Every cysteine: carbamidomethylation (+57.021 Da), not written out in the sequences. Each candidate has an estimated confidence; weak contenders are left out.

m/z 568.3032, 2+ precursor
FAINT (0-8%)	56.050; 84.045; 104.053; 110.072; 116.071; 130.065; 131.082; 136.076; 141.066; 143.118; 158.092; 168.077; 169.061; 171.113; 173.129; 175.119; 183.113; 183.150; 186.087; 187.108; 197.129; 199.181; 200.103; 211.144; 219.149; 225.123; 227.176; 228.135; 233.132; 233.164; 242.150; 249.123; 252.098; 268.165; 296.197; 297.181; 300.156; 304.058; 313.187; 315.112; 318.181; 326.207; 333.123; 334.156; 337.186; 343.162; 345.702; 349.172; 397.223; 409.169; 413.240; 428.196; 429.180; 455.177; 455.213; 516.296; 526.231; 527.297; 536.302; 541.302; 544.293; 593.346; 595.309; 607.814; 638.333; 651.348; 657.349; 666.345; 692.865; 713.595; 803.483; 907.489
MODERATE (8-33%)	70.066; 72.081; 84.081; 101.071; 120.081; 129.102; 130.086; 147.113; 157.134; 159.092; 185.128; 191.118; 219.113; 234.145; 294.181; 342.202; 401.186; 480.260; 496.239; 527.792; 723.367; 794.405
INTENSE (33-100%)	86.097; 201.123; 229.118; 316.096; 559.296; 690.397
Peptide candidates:
#1 DLLAGAVFDSK (confidence 99%)
Chemical formula: C51H82N12O17; Matched intensity: 54%; Bonds covered: 9 of 10; Residues the ladder does not order: D1-L2
Labelled peaks: 72.081 = imm V | 84.081 = imm K-NH3 | 86.097 = imm L/I | 120.081 = imm F | 129.102 = y1-H2O | 130.086 = y1-NH3 | 143.118 = internal AV-CO | 147.113 = y1 | 157.134 = internal LA-CO | 171.113 = internal AV | 185.128 = internal LA | 199.181 = internal LL-CO | 200.103 = internal AGA | 201.123 = a2 | 227.176 = internal LL | 228.135 = internal GAV | 229.118 = b2 | 234.145 = y2 | 242.150 = internal LAG | 313.187 = internal LAGA | 318.181 = internal AVF | 342.202 = b3 | 349.172 = y3 | 413.240 = b4 | 496.239 = y4 | 541.302 = b6 | 559.296 = p-H2O^2+ | 595.309 = y5 | 666.345 = y6 | 723.367 = y7 | 794.405 = y8 | 907.489 = y9

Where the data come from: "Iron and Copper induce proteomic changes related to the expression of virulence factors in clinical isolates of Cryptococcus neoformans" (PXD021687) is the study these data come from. Derived from Cryptococcus neoformans VNI. Sample details: strain: clinical isolate 2807 (VNI); material: cytoplasmic protein extract of yeast cells; medium: minimal medium. Protease: trypsin. The spectra were recorded on Q Exactive HF.